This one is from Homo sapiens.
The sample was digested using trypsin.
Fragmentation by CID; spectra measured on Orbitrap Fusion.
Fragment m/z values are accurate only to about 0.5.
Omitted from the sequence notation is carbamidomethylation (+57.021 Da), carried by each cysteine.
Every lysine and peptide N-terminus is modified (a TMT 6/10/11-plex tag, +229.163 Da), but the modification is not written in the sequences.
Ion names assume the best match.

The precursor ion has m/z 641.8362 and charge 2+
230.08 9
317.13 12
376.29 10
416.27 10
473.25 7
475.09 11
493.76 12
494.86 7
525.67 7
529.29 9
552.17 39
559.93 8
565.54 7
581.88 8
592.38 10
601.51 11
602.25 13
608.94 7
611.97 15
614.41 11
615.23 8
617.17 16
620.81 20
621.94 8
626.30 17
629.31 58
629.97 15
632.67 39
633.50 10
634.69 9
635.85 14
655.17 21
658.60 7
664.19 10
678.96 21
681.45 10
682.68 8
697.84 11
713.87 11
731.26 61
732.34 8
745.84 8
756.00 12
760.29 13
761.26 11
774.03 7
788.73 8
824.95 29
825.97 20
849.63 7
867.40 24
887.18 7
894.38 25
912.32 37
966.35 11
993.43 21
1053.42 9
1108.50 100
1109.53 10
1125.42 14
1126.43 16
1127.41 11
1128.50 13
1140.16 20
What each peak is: y4 = 552.17, y6 = 867.40, y7 = 966.35, b1 = 317.13, b2 = 416.27, b3 = 602.25, b4 = 731.26, b5 = 894.38, b6 = 993.43, b7 = 1108.50, y5-NH3 = 664.19, precursor-H2O^2+ = 632.67, b4 isotope = 732.34, b7 isotope = 1109.53
Leading candidate: SVWEYVDR, probability 0.95
Mods: only the fixed ones | Formula: C56[13C]4H88N13[15N]O17 | Calculated monoisotopic mass: 1281.6556 Da | Precursor error: +1.7 ppm | Bonds covered: 7 of 7 | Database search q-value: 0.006 | From protein: Myotubularin-related protein 5 (SBF1, O95248) | Organism: Homo sapiens | Precursor neutral mass: 1281.658 Da